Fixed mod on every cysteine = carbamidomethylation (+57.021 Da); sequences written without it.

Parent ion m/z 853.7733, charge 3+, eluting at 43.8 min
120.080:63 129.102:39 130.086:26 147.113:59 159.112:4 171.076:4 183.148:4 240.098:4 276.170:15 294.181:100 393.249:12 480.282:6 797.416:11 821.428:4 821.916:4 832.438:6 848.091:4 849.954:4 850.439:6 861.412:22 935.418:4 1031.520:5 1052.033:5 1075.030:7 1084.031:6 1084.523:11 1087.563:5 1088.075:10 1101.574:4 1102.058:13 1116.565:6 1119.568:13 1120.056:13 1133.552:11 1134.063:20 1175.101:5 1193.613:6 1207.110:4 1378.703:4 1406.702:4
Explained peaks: y2+ 294.181 | imm(F) 120.080 | y1+ 147.113 | y1-H2O+ 129.102 | y1-NH3+ 130.086 | b7+ 861.412 | b20++ isotope 1134.063 | y2-H2O+ 276.170 | y3+ 393.249 | b7-CH4SO+ 797.416 | b20++ 1133.552 | b19-H2O++ 1075.030 | y10+ 1116.565 | b19++ 1084.031 | p-CH4SO+++ 832.438 | y4+ 480.282 | b9+ 1031.520 | p-NH3+++ 848.091 | b21++ 1207.110 | y14++ 821.428 | y15++ 849.954
Sequences that fit:
1. M[+15.9949]ESLRLDGLQQRFDVSSTSVFK	0.90
Chemical formula: C110H179N31O37S | Error: +7.1 ppm | Matched intensity: 78% | Precursor neutral mass: 2558.298 Da | Order not shown by the fragments: M1-D7, Q10-R12, F13-T18

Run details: Sample from Homo sapiens. Digestion protease: trypsin. Fragmentation by HCD.